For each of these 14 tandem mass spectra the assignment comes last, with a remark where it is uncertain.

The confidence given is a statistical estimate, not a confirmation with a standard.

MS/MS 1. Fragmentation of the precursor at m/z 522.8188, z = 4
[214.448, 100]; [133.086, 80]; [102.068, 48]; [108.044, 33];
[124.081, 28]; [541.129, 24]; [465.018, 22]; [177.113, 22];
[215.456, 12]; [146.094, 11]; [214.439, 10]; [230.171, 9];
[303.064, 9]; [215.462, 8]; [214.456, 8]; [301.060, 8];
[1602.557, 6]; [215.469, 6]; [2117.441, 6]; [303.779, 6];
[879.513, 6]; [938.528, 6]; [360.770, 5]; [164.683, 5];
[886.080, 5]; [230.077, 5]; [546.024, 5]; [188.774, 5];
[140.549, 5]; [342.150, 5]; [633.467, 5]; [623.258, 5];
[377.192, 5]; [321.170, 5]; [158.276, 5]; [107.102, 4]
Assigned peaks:
mz,ion
879.513,b12++
230.171,whole tag
Possible sequences:
1) [+229.1629]-TTINTEDVK[+229.1629]LLARR, toss-up, 55%

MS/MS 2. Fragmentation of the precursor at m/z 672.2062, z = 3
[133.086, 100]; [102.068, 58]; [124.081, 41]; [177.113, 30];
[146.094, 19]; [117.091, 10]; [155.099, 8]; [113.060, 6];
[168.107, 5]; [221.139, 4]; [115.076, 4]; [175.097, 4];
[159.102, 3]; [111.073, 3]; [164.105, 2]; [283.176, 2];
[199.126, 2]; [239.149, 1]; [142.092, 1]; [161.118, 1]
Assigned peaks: no ion series assigned
Possible sequences: no confident match

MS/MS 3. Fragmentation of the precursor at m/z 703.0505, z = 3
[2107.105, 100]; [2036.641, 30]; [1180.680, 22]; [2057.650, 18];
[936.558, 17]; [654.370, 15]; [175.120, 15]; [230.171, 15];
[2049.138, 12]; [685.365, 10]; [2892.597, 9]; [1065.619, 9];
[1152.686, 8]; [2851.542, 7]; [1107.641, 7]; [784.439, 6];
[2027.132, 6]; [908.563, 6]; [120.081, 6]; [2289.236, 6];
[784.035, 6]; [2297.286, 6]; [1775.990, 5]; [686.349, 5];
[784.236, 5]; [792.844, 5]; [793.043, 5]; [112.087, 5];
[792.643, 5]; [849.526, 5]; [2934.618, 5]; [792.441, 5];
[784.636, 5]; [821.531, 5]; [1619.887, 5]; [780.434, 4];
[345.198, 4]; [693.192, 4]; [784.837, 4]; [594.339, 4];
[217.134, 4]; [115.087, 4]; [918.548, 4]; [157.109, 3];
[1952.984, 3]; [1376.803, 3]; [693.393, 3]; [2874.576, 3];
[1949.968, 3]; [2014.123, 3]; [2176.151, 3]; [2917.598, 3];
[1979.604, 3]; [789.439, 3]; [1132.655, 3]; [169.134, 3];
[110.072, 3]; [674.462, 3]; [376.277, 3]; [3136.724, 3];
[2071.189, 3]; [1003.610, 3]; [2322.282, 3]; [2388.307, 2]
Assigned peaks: no ion series assigned
Possible sequences: unassigned

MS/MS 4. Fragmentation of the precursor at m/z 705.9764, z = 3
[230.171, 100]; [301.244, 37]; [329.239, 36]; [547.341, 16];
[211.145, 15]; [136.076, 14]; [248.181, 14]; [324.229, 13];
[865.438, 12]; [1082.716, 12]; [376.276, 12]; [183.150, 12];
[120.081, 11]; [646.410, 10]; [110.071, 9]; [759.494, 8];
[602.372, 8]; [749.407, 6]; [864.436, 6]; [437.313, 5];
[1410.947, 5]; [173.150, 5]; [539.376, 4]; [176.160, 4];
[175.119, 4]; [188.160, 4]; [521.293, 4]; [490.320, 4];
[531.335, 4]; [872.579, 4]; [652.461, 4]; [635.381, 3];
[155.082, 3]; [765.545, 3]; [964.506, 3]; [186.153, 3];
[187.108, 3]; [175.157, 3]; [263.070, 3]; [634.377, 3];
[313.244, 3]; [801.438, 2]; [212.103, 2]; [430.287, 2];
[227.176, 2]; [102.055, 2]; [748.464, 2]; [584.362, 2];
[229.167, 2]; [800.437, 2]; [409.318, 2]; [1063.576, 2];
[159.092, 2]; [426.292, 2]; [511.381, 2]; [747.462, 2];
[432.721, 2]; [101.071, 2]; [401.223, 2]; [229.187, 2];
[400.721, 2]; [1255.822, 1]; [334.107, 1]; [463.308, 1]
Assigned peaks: no ion series assigned
Possible sequences: unidentified

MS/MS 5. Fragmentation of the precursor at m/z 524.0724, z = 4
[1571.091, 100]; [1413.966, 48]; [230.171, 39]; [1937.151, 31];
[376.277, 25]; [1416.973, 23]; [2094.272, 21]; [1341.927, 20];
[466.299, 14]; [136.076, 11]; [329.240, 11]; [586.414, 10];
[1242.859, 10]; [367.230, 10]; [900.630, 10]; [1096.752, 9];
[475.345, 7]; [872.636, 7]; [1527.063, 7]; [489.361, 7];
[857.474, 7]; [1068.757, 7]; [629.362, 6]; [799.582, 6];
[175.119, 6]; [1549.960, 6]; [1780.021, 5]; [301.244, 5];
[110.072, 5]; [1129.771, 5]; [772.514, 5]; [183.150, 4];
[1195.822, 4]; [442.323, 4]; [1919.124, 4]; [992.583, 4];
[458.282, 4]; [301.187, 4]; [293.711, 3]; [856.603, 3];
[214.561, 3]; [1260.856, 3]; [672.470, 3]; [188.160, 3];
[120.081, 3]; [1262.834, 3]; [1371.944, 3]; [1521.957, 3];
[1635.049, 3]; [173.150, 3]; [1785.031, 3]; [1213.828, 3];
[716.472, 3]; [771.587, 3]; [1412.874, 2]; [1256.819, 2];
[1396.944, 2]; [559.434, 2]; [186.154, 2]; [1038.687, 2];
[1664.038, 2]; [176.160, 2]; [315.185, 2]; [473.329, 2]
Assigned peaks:
mz,ion
175.119,y1+ +R
716.472,b2+ +[+229.1629]-K[+229.1629]E
992.583,b4+ +FE
1549.960,b7+ +LSK[+229.1629]
559.434,a1+
1521.957,a7+
120.081,immonium F
230.171,whole tag
Possible sequences:
1) [+229.1629]-K[+229.1629]EFELSK[+229.1629]LQQR, toss-up, 40%
2) [+229.1629]-VLC[+57.0215]VGTPRLHELIK[+229.1629], long shot, 5%
More than one sequence is compatible with the scan.

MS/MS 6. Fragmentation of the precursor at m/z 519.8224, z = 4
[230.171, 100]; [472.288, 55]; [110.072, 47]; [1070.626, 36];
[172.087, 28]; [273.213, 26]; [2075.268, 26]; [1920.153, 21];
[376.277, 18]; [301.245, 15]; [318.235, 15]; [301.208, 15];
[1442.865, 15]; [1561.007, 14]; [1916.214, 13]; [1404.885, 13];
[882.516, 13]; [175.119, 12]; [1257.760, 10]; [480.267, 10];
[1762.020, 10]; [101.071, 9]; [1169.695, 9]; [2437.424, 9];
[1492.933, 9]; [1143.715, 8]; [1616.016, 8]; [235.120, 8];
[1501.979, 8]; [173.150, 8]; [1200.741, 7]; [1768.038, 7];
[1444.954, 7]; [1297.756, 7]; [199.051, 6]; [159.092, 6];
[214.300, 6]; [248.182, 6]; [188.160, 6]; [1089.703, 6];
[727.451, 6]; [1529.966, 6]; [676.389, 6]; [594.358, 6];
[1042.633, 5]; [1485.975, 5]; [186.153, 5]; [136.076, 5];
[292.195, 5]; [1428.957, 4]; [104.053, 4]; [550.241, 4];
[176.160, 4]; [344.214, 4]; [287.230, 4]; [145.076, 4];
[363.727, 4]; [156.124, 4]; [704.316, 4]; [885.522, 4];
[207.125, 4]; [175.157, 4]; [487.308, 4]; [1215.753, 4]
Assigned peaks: no ion series assigned
Possible sequences: no peptide assigned

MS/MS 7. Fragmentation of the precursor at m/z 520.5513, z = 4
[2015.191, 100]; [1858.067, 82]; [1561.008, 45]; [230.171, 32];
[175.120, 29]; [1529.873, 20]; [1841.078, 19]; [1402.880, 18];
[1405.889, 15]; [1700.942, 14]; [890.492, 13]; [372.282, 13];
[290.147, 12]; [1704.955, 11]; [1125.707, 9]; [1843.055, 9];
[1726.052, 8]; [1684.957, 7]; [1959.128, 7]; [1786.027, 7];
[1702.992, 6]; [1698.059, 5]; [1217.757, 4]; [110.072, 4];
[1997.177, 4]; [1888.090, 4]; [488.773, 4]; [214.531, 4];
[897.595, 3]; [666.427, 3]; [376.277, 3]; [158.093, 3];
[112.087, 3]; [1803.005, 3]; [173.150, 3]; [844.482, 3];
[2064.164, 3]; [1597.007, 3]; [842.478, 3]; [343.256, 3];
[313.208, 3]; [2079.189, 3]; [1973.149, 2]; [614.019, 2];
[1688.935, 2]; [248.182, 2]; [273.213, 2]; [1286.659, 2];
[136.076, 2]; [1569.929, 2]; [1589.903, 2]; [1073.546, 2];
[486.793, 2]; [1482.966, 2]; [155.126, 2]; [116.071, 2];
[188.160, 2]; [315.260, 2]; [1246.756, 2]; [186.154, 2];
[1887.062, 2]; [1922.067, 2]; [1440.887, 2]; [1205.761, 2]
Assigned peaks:
mz,ion
175.120,y1+ +R
290.147,y2+ +D
890.492,y5+ +K[+229.1629]NE
1589.903,y9+
1702.992,y10+ +I
158.093,y1-NH3+
897.595,b4-CH4SO+
1125.707,b6-CH4SO+
1482.966,b7-CH4SO+
1597.007,b8-CH4SO+
1726.052,b9-CH4SO+
1841.078,b10-CH4SO+
1887.062,b10-H2O+
2079.189,prec+
112.087,immonium R-NH3
230.171,whole tag
Possible sequences:
1) [+229.1629]-M[+15.9949]INK[+229.1629]IDK[+229.1629]NEDR, likely, 70%

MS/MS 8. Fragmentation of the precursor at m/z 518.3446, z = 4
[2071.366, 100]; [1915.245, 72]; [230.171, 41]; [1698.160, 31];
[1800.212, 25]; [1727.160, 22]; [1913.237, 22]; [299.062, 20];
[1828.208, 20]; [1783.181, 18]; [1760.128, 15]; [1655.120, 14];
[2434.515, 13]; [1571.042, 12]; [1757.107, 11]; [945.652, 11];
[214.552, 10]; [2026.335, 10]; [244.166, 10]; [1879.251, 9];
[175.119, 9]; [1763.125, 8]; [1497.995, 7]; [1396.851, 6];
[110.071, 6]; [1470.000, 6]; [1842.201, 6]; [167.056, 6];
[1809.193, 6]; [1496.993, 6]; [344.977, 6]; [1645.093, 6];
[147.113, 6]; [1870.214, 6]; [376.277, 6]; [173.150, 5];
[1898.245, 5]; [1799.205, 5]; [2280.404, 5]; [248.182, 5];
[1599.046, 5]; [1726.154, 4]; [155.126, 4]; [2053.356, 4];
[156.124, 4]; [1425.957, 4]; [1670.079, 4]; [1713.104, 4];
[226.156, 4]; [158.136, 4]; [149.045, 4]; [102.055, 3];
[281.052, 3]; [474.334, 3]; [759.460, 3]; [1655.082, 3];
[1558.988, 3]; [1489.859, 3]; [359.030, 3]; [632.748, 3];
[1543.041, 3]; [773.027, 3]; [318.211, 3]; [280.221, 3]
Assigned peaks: no ion series assigned
Possible sequences: no peptide assigned

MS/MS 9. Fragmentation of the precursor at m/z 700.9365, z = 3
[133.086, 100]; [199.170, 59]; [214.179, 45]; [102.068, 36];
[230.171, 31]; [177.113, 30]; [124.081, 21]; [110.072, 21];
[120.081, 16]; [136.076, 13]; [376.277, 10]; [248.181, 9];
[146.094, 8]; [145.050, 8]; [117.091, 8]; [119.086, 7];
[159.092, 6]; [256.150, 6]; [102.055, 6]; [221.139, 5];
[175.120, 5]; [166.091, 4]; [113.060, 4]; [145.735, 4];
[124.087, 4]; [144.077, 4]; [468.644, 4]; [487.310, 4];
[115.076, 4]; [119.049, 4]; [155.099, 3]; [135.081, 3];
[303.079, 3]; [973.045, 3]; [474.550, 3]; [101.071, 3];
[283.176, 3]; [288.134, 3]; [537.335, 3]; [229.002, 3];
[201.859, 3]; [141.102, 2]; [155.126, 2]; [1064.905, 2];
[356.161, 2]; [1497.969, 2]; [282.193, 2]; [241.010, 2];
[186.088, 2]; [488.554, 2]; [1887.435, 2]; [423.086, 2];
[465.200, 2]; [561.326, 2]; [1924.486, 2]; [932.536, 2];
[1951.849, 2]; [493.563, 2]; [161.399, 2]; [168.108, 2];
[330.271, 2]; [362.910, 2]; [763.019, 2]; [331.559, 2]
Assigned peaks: no ion series assigned
Possible sequences: not identified

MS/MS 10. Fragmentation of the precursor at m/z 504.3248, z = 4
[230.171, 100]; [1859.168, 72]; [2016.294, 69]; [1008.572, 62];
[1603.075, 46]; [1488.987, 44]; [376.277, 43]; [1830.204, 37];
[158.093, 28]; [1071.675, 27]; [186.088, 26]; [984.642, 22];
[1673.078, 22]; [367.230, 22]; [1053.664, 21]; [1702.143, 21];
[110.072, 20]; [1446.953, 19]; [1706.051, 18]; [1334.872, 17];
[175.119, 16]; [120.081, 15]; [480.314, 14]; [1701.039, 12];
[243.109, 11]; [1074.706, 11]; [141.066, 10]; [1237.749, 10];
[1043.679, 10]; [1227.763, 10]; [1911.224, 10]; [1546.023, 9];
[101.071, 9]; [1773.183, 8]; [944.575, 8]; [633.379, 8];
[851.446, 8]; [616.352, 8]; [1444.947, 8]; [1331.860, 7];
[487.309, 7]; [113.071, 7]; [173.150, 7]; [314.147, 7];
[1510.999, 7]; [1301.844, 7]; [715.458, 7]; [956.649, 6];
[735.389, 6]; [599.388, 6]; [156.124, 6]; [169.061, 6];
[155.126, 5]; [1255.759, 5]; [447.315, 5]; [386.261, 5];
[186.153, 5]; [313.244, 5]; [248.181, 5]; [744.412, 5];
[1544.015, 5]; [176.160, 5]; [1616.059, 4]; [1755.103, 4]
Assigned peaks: no ion series assigned
Possible sequences: no reliable match

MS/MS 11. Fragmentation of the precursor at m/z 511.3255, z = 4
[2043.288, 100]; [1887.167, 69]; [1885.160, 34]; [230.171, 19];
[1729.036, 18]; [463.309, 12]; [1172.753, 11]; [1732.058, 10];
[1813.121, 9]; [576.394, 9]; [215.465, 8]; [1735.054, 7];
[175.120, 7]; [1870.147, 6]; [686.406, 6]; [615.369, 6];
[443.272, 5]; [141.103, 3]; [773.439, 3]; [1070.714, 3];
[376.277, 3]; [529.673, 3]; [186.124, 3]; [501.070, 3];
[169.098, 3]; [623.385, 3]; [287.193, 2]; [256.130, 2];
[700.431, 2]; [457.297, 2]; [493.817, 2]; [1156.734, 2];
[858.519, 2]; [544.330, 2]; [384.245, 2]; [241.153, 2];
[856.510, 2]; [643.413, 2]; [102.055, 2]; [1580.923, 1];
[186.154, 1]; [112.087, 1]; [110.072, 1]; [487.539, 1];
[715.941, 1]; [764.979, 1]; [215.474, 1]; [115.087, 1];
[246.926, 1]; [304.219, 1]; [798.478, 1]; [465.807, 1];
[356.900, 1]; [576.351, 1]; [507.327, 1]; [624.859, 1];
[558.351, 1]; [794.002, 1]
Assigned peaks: no ion series assigned
Possible sequences: no peptide assigned

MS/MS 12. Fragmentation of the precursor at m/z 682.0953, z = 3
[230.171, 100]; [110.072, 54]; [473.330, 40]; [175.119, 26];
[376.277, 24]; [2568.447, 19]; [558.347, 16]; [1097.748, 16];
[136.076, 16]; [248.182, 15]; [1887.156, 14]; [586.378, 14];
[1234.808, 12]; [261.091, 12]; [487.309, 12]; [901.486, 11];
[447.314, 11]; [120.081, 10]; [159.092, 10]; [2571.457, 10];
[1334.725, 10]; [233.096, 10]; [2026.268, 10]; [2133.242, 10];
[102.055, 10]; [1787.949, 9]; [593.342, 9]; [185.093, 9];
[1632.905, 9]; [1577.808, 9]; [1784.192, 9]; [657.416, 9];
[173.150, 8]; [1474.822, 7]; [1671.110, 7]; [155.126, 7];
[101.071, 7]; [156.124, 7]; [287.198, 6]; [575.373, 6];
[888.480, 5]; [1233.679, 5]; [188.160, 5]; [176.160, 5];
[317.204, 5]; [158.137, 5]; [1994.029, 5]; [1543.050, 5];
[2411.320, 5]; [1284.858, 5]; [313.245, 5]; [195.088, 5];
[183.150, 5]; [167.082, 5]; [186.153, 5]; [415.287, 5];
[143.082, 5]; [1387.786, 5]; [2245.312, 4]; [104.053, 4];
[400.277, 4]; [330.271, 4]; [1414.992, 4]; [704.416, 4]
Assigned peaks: no ion series assigned
Possible sequences: unknown

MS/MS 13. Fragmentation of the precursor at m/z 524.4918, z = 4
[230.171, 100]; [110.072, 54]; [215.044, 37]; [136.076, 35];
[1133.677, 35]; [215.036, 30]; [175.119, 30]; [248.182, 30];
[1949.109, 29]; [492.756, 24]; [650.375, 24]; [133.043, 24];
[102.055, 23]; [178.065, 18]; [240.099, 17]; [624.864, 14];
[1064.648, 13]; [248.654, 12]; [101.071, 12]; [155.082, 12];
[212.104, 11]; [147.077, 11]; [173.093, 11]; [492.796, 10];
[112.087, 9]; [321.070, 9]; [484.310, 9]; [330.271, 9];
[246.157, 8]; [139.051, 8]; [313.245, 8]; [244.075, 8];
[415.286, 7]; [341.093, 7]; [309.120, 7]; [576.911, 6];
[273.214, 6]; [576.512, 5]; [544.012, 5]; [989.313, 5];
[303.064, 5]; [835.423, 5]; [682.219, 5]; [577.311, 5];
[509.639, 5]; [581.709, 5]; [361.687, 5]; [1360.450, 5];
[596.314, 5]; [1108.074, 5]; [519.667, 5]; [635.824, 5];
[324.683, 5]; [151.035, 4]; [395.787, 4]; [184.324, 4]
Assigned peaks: no ion series assigned
Possible sequences: no confident match

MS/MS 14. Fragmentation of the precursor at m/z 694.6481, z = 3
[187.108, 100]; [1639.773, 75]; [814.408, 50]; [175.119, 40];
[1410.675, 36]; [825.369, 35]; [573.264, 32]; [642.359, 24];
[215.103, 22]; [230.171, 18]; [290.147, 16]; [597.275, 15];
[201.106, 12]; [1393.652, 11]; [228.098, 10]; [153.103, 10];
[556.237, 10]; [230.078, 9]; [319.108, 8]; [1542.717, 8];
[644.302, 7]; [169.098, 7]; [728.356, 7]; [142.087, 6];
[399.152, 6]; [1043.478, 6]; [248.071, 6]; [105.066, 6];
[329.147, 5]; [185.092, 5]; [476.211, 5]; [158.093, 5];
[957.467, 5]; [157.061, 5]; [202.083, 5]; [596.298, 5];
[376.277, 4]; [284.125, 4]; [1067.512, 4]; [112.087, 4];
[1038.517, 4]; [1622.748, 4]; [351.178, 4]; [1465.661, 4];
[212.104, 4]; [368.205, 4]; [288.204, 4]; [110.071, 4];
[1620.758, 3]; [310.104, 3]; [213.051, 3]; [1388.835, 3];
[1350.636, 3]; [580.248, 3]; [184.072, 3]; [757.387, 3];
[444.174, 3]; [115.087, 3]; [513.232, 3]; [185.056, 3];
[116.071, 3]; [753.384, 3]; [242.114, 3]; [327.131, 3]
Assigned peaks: no ion series assigned
Possible sequences: no reliable match

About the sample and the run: Sample organism: Homo sapiens. For digestion, trypsin was used. The instrument in this experiment was Q Exactive HF-X. Multiply charged fragments may be listed at their singly charged m/z, since the data were charge-deconvoluted.